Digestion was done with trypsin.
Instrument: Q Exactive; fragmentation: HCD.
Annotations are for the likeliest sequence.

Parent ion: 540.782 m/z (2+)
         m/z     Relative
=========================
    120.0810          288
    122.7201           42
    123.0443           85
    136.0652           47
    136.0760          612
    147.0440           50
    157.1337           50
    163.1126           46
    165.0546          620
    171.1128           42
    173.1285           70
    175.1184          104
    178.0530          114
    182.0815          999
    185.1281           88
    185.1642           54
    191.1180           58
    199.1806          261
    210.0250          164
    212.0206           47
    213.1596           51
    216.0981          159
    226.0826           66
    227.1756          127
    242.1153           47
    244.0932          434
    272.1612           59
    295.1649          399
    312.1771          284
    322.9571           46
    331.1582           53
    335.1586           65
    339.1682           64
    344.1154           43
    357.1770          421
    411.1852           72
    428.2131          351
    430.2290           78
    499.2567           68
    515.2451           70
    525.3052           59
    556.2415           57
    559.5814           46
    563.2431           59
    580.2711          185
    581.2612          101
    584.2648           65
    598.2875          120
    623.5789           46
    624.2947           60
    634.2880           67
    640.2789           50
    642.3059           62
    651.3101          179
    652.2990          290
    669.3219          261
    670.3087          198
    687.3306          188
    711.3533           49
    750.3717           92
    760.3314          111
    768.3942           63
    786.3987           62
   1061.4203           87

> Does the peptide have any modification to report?
No modification to report.

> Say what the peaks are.
182.0815: y1 | 136.0760: imm. Y | 244.0932: b2 | 357.1770: b3 | 295.1649: y2 | 428.2131: b4 | 669.3219: b7-H2O | 670.3087: b7-NH3 | 687.3306: b7 | 216.0981: a2 | 598.2875: b6-H2O | 185.1281: LA internal | 411.1852: b4-NH3 | 515.2451: b5 | 226.0826: b2-H2O | 339.1682: b3-H2O | 768.3942: b8-H2O | 786.3987: b8 | 272.1612: LAS internal | 185.1642: VI-CO internal | 331.1582: ASTA internal | 213.1596: VI internal | 157.1337: LA-CO internal | 171.1128: AV internal

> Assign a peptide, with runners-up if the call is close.
#1 NELASTAVIY [secure, 99%]

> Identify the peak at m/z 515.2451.
Peak at m/z 515.2451, assigned b5: the first 5 residues (NELAS), charge 1+.

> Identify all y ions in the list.
y1 and y2.

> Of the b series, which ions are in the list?
b2, b3, b4, b5, b7 and b8.

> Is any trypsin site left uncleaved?
It has none.